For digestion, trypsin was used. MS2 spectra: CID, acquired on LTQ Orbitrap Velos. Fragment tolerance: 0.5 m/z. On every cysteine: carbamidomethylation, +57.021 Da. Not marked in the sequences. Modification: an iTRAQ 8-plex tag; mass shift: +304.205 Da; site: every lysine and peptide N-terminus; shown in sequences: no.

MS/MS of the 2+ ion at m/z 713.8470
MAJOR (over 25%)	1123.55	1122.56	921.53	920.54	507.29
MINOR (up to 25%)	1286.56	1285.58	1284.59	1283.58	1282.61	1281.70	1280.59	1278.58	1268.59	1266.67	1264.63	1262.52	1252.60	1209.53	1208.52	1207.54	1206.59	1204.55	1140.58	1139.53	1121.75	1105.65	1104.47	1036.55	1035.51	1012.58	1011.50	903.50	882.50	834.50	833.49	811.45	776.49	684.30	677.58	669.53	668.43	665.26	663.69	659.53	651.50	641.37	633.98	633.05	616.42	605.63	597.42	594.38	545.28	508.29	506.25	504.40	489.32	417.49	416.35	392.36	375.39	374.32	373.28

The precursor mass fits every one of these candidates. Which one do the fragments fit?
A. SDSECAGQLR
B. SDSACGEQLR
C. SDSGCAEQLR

C: SDSGCAEQLR.

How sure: 99%
Peaks accounted for: b1 at 392.36 | y3 at 416.35 | y3 M+1 at 417.49 | b2-H2O at 489.32 | b2 at 507.29 | b2 M+1 at 508.29 | b3 at 594.38 | y5 at 616.42 | b4 at 651.50 | y6 at 776.49 | b5 at 811.45 | y7 at 833.49 | y7 M+1 at 834.50 | b6 at 882.50 | y8-NH3 at 903.50 | y8 at 920.54 | y8 M+1 at 921.53 | b7 at 1011.50 | b7 M+1 at 1012.58 | y9 at 1035.51 | y9 M+1 at 1036.55 | b8-NH3 at 1122.56 | b8-NH3 M+1 at 1123.55 | b8 at 1139.53 | b8 M+1 at 1140.58 | b9 at 1252.60